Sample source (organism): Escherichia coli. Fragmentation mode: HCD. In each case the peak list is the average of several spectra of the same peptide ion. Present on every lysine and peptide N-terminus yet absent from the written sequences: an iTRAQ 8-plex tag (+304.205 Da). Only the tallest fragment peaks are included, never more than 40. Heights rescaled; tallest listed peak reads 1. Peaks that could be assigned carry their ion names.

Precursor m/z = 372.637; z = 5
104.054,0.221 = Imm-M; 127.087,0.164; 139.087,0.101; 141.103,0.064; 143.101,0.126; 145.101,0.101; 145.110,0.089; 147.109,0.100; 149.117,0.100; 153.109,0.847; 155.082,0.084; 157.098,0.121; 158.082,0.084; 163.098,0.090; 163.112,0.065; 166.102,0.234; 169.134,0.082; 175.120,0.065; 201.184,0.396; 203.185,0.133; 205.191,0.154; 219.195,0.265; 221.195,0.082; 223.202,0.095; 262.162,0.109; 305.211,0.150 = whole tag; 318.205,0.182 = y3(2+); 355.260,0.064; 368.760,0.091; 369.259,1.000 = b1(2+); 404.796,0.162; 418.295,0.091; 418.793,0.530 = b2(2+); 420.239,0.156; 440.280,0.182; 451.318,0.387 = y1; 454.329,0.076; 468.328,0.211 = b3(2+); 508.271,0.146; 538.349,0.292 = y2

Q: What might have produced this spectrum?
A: KVVMTGPSK
ID confidence: 0.99

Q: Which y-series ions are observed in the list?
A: y1, y2 and y3.

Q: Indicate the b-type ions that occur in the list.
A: b1, b2 and b3.